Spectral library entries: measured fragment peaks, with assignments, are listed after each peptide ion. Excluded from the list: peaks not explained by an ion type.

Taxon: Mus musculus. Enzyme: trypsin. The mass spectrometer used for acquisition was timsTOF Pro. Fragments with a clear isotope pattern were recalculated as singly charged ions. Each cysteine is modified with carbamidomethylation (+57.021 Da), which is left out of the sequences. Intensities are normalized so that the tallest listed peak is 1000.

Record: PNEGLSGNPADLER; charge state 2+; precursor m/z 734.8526
341.143 <47> [b3+] | 417.246 <29> [y3+] | 483.252 <23> [a5+] | 511.244 <67> [b5+] | 532.275 <50> [y4+] | 700.356 <245> [y6+] |
871.429 <94> [y8+] | 958.459 <174> [y9+] | 1071.530 <26> [y10+] | 1128.556 <142> [y11+] | 1257.604 <65> [y12+] | 1468.694 <1000> [parent+]
ID confidence: 99%

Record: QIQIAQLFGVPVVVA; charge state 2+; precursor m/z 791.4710
352.191 <97> [b3-H2O+] | 353.179 <387> [b3-NH3+] | 370.202 <276> [b3+] | 465.281 <124> [b4-H2O+] | 466.264 <164> [b4-NH3+] | 484.310 <464> [y5+] |
536.321 <95> [b5-H2O+] | 537.298 <135> [b5-NH3+] | 554.332 <183> [b5+] | 664.382 <109> [b6-H2O+] | 665.368 <188> [b6-NH3+] | 682.389 <455> [b6+] |
795.476 <357> [b7+] | 924.538 <126> [b8-H2O+] | 999.560 <1000> [b9+] | 1098.625 <674> [b10+] | 1099.650 <305> [y11+]
ID confidence: 99%

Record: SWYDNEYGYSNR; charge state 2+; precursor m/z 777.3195
246.122 <89> [a2+] | 274.115 <277> [b2+] | 376.191 <197> [y3+] | 437.179 <97> [b3+] | 596.277 <821> [y5+] | 759.341 <1000> [y6+] |
795.286 <138> [b6+] | 888.386 <277> [y7+] | 985.401 <125> [y8-NH3+] | 1002.419 <469> [y8+] | 1117.452 <735> [y9+] | 1263.487 <79> [y10-NH3+] |
1280.522 <591> [y10+]
ID confidence: 99%